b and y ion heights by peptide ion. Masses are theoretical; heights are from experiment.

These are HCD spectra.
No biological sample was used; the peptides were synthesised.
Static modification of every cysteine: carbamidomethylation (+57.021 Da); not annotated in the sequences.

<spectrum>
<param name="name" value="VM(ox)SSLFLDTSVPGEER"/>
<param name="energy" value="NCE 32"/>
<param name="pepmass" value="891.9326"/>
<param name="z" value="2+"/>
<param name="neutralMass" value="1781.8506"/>
<ms2>
<peak mz="175.119" int="9.47" ion="y1"/>
<peak mz="247.111" int="23.13" ion="b2"/>
<peak mz="304.162" int="15.14" ion="y2"/>
<peak mz="334.143" int="9.37" ion="b3"/>
<peak mz="421.175" int="5.61" ion="b4"/>
<peak mz="433.204" int="0.63" ion="y3"/>
<peak mz="490.226" int="3.56" ion="y4"/>
<peak mz="534.259" int="3.99" ion="b5"/>
<peak mz="587.278" int="100.00" ion="y5"/>
<peak mz="681.328" int="3.47" ion="b6"/>
<peak mz="686.347" int="10.42" ion="y6"/>
<peak mz="773.379" int="16.21" ion="y7"/>
<peak mz="794.412" int="1.89" ion="b7"/>
<peak mz="874.427" int="45.04" ion="y8"/>
<peak mz="909.439" int="0.95" ion="b8"/>
<peak mz="989.453" int="49.78" ion="y9"/>
<peak mz="1010.486" int="0.54" ion="b9"/>
<peak mz="1102.537" int="48.41" ion="y10"/>
<peak mz="1249.606" int="55.96" ion="y11"/>
<peak mz="1362.690" int="15.55" ion="y12"/>
<peak mz="1449.722" int="10.23" ion="y13"/>
<peak mz="1536.754" int="29.93" ion="y14"/>
</ms2>
</spectrum>

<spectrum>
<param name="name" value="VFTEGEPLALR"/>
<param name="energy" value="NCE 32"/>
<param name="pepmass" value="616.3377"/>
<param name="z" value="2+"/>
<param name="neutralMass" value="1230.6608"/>
<ms2>
<peak mz="175.119" int="8.18" ion="y1"/>
<peak mz="247.144" int="35.67" ion="b2"/>
<peak mz="285.192" int="3.99" ion="y5(2+)"/>
<peak mz="288.203" int="4.47" ion="y2"/>
<peak mz="348.192" int="9.44" ion="b3"/>
<peak mz="359.240" int="4.69" ion="y3"/>
<peak mz="472.324" int="1.99" ion="y4"/>
<peak mz="477.234" int="0.75" ion="b4"/>
<peak mz="493.269" int="2.55" ion="y9(2+)"/>
<peak mz="566.803" int="1.77" ion="y10(2+)"/>
<peak mz="569.377" int="81.30" ion="y5"/>
<peak mz="663.298" int="0.95" ion="b6"/>
<peak mz="698.420" int="10.65" ion="y6"/>
<peak mz="755.441" int="73.34" ion="y7"/>
<peak mz="884.484" int="40.92" ion="y8"/>
<peak mz="985.531" int="100.00" ion="y9"/>
<peak mz="1132.600" int="7.32" ion="y10"/>
</ms2>
</spectrum>

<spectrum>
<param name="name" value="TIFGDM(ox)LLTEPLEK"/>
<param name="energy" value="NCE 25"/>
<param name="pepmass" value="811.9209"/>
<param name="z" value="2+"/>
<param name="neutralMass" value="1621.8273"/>
<ms2>
<peak mz="147.113" int="6.69" ion="y1"/>
<peak mz="215.139" int="45.17" ion="b2"/>
<peak mz="276.155" int="6.00" ion="y2"/>
<peak mz="362.207" int="8.44" ion="b3"/>
<peak mz="389.239" int="1.55" ion="y3"/>
<peak mz="419.229" int="1.82" ion="b4"/>
<peak mz="486.292" int="50.78" ion="y4"/>
<peak mz="534.256" int="2.78" ion="b5"/>
<peak mz="545.297" int="1.64" ion="y9(2+)"/>
<peak mz="602.810" int="1.64" ion="y10(2+)"/>
<peak mz="615.335" int="12.76" ion="y5"/>
<peak mz="631.321" int="1.19" ion="y11(2+)"/>
<peak mz="681.291" int="2.48" ion="b6"/>
<peak mz="704.855" int="100.00" ion="y12(2+)"/>
<peak mz="716.383" int="29.17" ion="y6"/>
<peak mz="761.397" int="2.42" ion="y13(2+)"/>
<peak mz="794.375" int="4.64" ion="b7"/>
<peak mz="829.467" int="19.01" ion="y7"/>
<peak mz="907.459" int="2.26" ion="b8"/>
<peak mz="942.551" int="8.34" ion="y8"/>
<peak mz="1008.507" int="0.99" ion="b9"/>
<peak mz="1089.586" int="4.60" ion="y9"/>
<peak mz="1137.550" int="2.24" ion="b10"/>
<peak mz="1204.613" int="3.96" ion="y10"/>
<peak mz="1234.602" int="0.19" ion="b11"/>
<peak mz="1261.634" int="15.19" ion="y11"/>
<peak mz="1347.687" int="0.26" ion="b12"/>
<peak mz="1408.703" int="16.70" ion="y12"/>
<peak mz="1476.729" int="0.48" ion="b13"/>
<peak mz="1521.787" int="0.07" ion="y13"/>
</ms2>
</spectrum>

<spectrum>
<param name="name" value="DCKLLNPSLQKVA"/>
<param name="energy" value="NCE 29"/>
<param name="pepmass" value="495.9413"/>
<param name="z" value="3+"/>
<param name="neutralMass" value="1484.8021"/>
<ms2>
<peak mz="189.123" int="5.80" ion="y2"/>
<peak mz="276.065" int="12.34" ion="b2"/>
<peak mz="279.684" int="3.64" ion="y5(2+)"/>
<peak mz="317.218" int="15.81" ion="y3"/>
<peak mz="371.727" int="100.00" ion="y7(2+)"/>
<peak mz="372.689" int="8.69" ion="b6(2+)"/>
<peak mz="404.160" int="6.32" ion="b3"/>
<peak mz="421.215" int="7.13" ion="b7(2+)"/>
<peak mz="428.748" int="2.88" ion="y8(2+)"/>
<peak mz="445.277" int="14.58" ion="y4"/>
<peak mz="464.731" int="3.70" ion="b8(2+)"/>
<peak mz="517.244" int="19.23" ion="b4"/>
<peak mz="558.361" int="28.42" ion="y5"/>
<peak mz="585.303" int="1.18" ion="b10(2+)"/>
<peak mz="605.880" int="5.52" ion="y11(2+)"/>
<peak mz="630.328" int="26.66" ion="b5"/>
<peak mz="645.393" int="18.40" ion="y6"/>
<peak mz="698.884" int="1.49" ion="b12(2+)"/>
<peak mz="742.446" int="32.15" ion="y7"/>
<peak mz="744.371" int="31.62" ion="b6"/>
<peak mz="928.456" int="2.24" ion="b8"/>
<peak mz="1169.598" int="1.59" ion="b10"/>
</ms2>
</spectrum>

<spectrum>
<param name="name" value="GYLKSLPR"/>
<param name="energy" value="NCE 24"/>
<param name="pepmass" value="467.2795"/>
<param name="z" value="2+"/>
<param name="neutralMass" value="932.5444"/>
<ms2>
<peak mz="175.119" int="2.91" ion="y1"/>
<peak mz="221.092" int="38.79" ion="b2"/>
<peak mz="272.172" int="9.83" ion="y2"/>
<peak mz="300.695" int="21.61" ion="y5(2+)"/>
<peak mz="334.176" int="12.54" ion="b3"/>
<peak mz="357.237" int="55.32" ion="y6(2+)"/>
<peak mz="385.256" int="10.53" ion="y3"/>
<peak mz="438.769" int="10.34" ion="y7(2+)"/>
<peak mz="462.271" int="2.48" ion="b4"/>
<peak mz="472.288" int="100.00" ion="y4"/>
<peak mz="549.303" int="3.03" ion="b5"/>
<peak mz="600.383" int="59.91" ion="y5"/>
<peak mz="662.387" int="2.62" ion="b6"/>
<peak mz="713.467" int="21.90" ion="y6"/>
<peak mz="759.440" int="0.48" ion="b7"/>
</ms2>
</spectrum>